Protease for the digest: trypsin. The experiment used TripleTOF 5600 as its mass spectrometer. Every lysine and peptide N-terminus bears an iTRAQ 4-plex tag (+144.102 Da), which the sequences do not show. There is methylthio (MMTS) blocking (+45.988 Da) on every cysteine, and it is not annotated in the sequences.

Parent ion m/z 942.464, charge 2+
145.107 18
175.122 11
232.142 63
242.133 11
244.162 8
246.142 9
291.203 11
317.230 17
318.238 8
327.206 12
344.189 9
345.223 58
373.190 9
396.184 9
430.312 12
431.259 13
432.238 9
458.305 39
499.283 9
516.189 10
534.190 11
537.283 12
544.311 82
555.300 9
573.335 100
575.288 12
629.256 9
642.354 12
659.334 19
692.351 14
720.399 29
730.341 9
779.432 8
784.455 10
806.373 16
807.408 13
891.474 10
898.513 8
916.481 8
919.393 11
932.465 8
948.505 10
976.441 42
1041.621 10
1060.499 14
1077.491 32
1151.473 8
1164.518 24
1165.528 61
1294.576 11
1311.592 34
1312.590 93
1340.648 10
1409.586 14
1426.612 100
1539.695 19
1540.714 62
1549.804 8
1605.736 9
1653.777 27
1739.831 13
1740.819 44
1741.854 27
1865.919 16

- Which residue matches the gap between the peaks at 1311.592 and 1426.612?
  Between the peaks lies a gap of 115.020, matching aspartate (D), for which the residue mass is 115.027.

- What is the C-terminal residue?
  Arginine, written R.

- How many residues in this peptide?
  Peptide length = 16 residues.

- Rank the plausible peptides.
  #1 SILDFSTGMEDLQAGR - 99%

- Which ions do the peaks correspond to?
  cleaved tag 145.11, b(1) 232.14, a(2) 317.23, b(2) 345.22, a(3) 430.31, b(3) 458.31, y(5) 544.31, b(4) 573.34, y(6) 659.33, b(5) 720.40, y(9) 976.44, y(10) 1077.49, y(11) 1164.52, y(12)-NH3 1294.58, y(12) 1311.59, y(13)-NH3 1409.59, y(13) 1426.61, y(14) 1539.70

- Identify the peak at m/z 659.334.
  What appears at m/z 659.334 is y(6), namely the last 6 residues (DLQAGR), charge 1+.